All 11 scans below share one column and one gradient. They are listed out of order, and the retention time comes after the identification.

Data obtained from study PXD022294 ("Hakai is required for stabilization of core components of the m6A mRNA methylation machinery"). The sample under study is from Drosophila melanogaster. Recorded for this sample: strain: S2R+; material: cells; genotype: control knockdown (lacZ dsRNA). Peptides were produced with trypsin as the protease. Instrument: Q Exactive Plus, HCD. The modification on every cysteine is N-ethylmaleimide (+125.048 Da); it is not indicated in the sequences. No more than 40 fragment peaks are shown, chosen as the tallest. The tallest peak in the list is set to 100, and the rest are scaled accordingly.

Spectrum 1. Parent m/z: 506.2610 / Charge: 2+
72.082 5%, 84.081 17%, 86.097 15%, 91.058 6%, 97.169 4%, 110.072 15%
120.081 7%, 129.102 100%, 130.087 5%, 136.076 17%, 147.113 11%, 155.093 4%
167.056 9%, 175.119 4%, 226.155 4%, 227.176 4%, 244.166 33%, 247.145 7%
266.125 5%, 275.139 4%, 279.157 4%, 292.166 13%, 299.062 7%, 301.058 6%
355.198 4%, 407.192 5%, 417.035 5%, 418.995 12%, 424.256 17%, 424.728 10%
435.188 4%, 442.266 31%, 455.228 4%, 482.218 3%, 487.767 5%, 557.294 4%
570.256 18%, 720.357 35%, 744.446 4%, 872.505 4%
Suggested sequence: YKYDPTPK 0.99
Interpreted peaks: 129.102 y1-H2O, 720.357 y6, 244.166 y2, 442.266 y4, 570.256 b4, 136.076 imm Y, 84.081 imm K-NH3, 424.256 y4-H2O, 292.166 b2, 147.113 y1, 424.728 y7 2+, 407.192 internal KYD, 130.087 y1-NH3, 557.294 y5, 226.155 y2-H2O, 275.139 b2-NH3, 455.228 b3
Recorded at 38.8 min

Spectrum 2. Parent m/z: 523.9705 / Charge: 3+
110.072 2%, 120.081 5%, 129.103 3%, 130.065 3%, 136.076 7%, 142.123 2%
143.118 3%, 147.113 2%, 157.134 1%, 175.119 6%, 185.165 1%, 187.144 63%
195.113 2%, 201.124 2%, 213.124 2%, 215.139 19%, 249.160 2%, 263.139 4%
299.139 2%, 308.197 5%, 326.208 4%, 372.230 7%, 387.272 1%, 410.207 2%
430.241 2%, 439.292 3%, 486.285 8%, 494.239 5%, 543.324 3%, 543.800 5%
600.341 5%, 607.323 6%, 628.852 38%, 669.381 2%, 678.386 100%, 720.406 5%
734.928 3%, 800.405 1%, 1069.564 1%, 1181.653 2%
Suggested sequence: TIVGIDIDRELVAR 0.99
Interpreted peaks: 678.386 y12 2+, 187.144 a2, 628.852 y11 2+, 215.139 b2, 486.285 y8 2+, 372.230 y6 2+, 175.119 y1, 600.341 y10 2+, 543.800 y9 2+, 734.928 y13 2+, 669.381 y12-H2O 2+, 1069.564 y9-NH3
Recorded at 153.4 min

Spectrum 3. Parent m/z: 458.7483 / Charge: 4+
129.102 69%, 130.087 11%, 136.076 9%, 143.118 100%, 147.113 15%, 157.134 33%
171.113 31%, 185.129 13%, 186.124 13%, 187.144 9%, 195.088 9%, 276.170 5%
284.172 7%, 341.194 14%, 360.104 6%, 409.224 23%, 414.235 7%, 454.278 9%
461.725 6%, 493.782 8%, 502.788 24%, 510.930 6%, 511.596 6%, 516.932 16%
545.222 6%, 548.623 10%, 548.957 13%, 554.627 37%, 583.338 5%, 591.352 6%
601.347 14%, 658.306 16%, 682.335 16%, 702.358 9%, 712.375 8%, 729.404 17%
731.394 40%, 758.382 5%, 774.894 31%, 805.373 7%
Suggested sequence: AVLGKDEDFKQFIGHK 0.99
Interpreted peaks: 143.118 a2, 129.102 y1-H2O, 554.627 y14 3+, 171.113 b2, 502.788 y8 2+, 729.404 y6, 682.335 y11 2+, 147.113 y1, 601.347 y5, 341.194 y3, 186.124 internal GK, 130.087 y1-NH3, 195.088 internal GH, 454.278 y4, 712.375 y6-NH3, 284.172 y2, 414.235 internal LGKD, 360.104 internal DED, 276.170 internal FK
Recorded at 108.8 min

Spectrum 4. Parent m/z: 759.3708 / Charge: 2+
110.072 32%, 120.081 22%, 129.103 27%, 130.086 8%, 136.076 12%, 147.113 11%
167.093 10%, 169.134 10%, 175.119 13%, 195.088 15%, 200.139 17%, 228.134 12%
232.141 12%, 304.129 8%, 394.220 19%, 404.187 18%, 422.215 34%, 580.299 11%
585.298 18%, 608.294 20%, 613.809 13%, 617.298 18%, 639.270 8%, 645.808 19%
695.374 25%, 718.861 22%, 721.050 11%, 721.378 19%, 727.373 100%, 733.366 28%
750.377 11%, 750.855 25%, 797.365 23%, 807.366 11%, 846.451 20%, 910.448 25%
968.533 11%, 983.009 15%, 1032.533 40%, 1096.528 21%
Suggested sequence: NLGHWLGM(ox)M(ox)TLGR 0.99
Interpreted peaks: 727.373 precursor-CH4SO 2+, 1032.533 y9-CH4SO, 422.215 b4, 110.072 imm H, 733.366 y7-CH4SO, 750.855 precursor-NH3 2+, 910.448 y8, 797.365 y7, 1096.528 y9, 846.451 y8-CH4SO, 608.294 b5, 394.220 a4, 645.808 y11 2+, 721.378 b6, 617.298 y10 2+, 585.298 y10-CH4SO 2+, 200.139 a2, 613.809 y11-CH4SO 2+, 175.119 y1, 228.134 b2, 232.141 y2, 580.299 a5
Recorded at 121.3 min

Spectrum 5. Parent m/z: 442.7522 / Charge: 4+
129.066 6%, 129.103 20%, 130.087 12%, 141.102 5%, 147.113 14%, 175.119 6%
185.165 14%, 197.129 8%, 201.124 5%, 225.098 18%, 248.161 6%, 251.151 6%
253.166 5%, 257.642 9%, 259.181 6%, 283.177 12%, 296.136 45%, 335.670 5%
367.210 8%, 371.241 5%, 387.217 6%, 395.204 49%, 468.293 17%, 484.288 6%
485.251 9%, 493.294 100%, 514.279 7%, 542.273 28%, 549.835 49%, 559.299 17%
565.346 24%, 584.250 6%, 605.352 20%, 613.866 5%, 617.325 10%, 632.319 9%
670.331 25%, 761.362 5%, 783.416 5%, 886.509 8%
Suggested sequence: SHAVFQIVLRPQGSTK 0.99
Interpreted peaks: 493.294 y9 2+, 395.204 b4, 549.835 y10 2+, 296.136 b3, 542.273 b5, 670.331 b6, 605.352 y11-NH3 2+, 129.103 y1-H2O, 225.098 b2, 147.113 y1, 130.087 y1-NH3, 617.325 y6, 886.509 y8, 367.210 a4, 514.279 a5, 248.161 y2, 387.217 y7 2+, 484.288 y9-H2O 2+, 783.416 b7, 613.866 y11 2+, 335.670 b6 2+
Recorded at 111.5 min

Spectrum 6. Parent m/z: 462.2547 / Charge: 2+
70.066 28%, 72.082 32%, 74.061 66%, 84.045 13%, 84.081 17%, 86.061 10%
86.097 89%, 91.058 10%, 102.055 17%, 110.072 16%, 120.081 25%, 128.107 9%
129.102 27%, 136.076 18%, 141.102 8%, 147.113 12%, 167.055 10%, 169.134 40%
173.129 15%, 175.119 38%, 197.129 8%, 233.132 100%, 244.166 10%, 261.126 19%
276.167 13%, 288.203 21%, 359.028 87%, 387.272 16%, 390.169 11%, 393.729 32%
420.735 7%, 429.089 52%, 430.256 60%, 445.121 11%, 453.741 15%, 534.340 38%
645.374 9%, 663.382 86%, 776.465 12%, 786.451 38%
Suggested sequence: M(ox)IEFVIR 0.99
Interpreted peaks: 233.132 a2, 86.097 imm L/I, 663.382 y5, 430.256 precursor-CH4SO 2+, 175.119 y1, 534.340 y4, 72.082 imm V, 120.081 imm F, 288.203 y2, 261.126 b2, 102.055 imm E, 387.272 y3, 453.741 precursor-NH3 2+, 84.045 imm E-H2O, 776.465 y6, 390.169 b3, 645.374 y5-H2O, 197.129 b2-CH4SO
Recorded at 125.1 min

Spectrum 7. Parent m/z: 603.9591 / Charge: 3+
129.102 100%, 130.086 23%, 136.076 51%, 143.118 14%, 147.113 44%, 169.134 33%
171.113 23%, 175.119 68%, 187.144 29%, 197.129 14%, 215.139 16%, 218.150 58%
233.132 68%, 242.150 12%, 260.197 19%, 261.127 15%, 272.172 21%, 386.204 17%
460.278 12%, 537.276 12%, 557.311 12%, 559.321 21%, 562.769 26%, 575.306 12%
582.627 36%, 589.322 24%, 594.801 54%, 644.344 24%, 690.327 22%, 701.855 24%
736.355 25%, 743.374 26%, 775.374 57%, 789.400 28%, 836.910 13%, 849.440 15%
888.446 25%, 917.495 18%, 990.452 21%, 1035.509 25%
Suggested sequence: M(ox)IM(ox)DSSPVKVDELDAK 0.99
Interpreted peaks: 129.102 y1-H2O, 233.132 a2, 218.150 y2, 775.374 y14 2+, 147.113 y1, 582.627 precursor-CH4SO 3+, 789.400 y7, 743.374 y14-CH4SO 2+, 644.344 y12 2+, 701.855 y13 2+, 130.086 y1-NH3, 690.327 y6, 917.495 y8, 261.127 b2, 197.129 b2-CH4SO, 575.306 y5, 557.311 y10 2+
Recorded at 99.4 min

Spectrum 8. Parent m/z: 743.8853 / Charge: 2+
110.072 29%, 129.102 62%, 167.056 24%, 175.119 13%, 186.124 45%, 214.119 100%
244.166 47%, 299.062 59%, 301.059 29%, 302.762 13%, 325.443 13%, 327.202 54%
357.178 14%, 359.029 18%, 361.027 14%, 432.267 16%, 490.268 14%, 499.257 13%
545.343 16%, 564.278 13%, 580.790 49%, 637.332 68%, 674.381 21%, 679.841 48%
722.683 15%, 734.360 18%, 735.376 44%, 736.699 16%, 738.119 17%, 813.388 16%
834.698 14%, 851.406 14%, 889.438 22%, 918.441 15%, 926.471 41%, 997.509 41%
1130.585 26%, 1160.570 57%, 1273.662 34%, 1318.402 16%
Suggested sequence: NVLYAHDEIREK 0.99
Interpreted peaks: 214.119 b2, 637.332 y10 2+, 129.102 y1-H2O, 1160.570 y9, 327.202 b3, 580.790 y9 2+, 186.124 a2, 735.376 precursor-NH3 2+, 926.471 y7, 997.509 y8, 1273.662 y10, 110.072 imm H, 674.381 y5, 545.343 y4, 813.388 b7, 490.268 b4, 499.257 y8 2+
Recorded at 61.6 min

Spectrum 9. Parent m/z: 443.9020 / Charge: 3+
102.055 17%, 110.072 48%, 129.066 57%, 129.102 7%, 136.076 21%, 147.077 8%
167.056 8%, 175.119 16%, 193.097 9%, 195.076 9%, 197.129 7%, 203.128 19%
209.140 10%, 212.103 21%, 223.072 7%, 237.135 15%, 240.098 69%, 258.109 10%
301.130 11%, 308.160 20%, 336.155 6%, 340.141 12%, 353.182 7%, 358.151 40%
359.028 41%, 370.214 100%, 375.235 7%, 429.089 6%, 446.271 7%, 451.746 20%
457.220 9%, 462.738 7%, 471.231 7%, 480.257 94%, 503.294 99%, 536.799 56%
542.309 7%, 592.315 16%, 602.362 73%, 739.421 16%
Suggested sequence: EQLGYHVGATVR 0.99
Interpreted peaks: 370.214 y7 2+, 503.294 y5, 480.257 y9 2+, 602.362 y6, 240.098 b2-H2O, 129.066 internal GA, 536.799 y10 2+, 110.072 imm H, 358.151 internal GYH, 136.076 imm Y, 451.746 y8 2+, 102.055 a1, 592.315 y11-NH3 2+, 739.421 y7, 175.119 y1, 237.135 internal HV, 301.130 internal YH, 258.109 b2, 209.140 internal HV-CO, 457.220 internal GYHV, 375.235 y3, 446.271 y4, 353.182 b3-H2O
Recorded at 75.8 min

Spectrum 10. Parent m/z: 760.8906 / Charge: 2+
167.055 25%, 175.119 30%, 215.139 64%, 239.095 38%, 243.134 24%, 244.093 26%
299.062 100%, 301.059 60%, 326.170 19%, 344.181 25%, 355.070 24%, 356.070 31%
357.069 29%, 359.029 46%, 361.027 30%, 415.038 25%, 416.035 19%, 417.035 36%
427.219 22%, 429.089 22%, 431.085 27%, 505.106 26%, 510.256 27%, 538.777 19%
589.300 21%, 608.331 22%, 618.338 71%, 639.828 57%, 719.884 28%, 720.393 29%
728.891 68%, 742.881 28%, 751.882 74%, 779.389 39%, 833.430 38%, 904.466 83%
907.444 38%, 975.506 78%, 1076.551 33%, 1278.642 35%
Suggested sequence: EITTTAANTPAM(ox)KR 0.99
Interpreted peaks: 904.466 y8, 975.506 y9, 751.882 precursor-H2O 2+, 618.338 y5, 728.891 precursor-CH4SO 2+, 215.139 a2, 639.828 y12 2+, 833.430 y7, 1278.642 y12, 1076.551 y10, 175.119 y1, 344.181 b3, 243.134 b2, 427.219 b4-H2O, 589.300 y11 2+, 538.777 y10 2+, 326.170 b3-H2O
Recorded at 40.1 min

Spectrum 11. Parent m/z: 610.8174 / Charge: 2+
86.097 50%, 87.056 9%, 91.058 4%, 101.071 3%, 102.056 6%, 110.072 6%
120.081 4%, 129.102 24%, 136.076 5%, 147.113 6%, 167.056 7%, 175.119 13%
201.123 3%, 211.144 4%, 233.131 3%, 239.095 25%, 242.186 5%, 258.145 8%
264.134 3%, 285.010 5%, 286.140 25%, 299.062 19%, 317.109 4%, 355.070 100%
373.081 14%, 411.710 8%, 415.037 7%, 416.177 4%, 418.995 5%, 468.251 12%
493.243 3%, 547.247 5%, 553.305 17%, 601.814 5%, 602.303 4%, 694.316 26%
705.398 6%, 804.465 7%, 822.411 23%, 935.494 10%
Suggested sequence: DGIIKFENER 0.99
Interpreted peaks: 86.097 imm L/I, 694.316 y5, 286.140 b3, 822.411 y6, 553.305 y9 2+, 175.119 y1, 468.251 y7 2+, 935.494 y7, 87.056 imm N, 411.710 y6 2+, 258.145 a3, 102.056 imm E, 242.186 internal IK, 547.247 y4, 601.814 precursor-H2O 2+, 602.303 precursor-NH3 2+, 120.081 imm F
Recorded at 91.8 min